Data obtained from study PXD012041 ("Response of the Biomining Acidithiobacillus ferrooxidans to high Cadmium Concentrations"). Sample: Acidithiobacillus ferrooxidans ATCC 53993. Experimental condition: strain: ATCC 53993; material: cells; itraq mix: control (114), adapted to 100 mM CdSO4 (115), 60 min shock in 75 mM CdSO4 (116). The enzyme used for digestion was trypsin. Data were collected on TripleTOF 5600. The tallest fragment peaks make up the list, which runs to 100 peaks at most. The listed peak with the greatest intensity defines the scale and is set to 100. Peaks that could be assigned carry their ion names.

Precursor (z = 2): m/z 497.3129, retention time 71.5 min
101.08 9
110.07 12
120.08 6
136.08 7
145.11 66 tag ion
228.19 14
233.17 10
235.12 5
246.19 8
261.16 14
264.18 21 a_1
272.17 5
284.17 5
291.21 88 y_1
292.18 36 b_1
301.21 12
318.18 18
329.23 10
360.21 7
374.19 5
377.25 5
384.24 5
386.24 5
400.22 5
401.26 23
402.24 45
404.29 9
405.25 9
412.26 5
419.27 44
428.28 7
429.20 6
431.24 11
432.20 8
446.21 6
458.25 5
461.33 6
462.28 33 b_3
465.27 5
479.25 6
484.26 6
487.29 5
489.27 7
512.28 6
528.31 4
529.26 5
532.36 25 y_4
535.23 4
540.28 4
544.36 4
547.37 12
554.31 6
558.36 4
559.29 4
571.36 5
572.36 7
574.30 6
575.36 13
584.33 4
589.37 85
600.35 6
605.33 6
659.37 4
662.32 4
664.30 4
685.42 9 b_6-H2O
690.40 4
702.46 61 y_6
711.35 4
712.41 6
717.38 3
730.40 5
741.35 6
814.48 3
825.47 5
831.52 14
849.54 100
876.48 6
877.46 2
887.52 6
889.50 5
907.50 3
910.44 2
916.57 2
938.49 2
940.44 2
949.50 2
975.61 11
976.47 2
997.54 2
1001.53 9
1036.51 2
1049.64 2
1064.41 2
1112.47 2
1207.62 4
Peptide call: [+144.1021]-FGLGAIK[+144.1021]
Certainty: about even